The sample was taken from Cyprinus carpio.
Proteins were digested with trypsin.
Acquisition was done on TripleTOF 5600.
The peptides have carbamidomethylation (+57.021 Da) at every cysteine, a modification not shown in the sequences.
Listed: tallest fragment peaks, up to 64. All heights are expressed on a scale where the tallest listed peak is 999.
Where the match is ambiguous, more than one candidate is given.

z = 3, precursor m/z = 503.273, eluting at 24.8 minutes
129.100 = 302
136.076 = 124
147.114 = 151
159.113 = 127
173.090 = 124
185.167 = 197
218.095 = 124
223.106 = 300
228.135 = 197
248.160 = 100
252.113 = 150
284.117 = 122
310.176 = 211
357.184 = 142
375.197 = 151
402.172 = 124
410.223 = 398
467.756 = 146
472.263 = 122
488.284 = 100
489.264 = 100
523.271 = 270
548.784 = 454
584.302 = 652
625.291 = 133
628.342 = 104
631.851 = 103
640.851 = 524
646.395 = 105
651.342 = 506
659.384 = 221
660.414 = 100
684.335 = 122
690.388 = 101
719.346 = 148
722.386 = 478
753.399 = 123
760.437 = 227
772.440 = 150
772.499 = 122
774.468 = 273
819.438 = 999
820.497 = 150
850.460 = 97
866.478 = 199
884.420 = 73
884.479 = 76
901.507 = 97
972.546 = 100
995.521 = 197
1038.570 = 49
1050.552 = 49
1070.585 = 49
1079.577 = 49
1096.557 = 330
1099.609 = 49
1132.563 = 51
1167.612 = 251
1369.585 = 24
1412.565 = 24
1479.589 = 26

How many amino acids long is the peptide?
It contains 14 residues.

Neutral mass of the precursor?
From (m/z − 1.00728) × 3 we get 1506.797 Da.

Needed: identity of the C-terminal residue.
K, lysine.

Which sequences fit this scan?
GAVLATELKNNSYK
Confidence: very strong

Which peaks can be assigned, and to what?
y10(2+) (584.302), y11(2+) (640.851), y9(2+) (548.784), y9 (1096.557), y10 (1167.612), y2 (310.176), y7 (866.478), b3 (228.135), y8 (995.521), y1 (147.114), y5 (625.291), immonium Y (136.076), y6 (753.399), y11-H2O(2+) (631.851), y12(2+) (690.388), y8-H2O(2+) (489.264)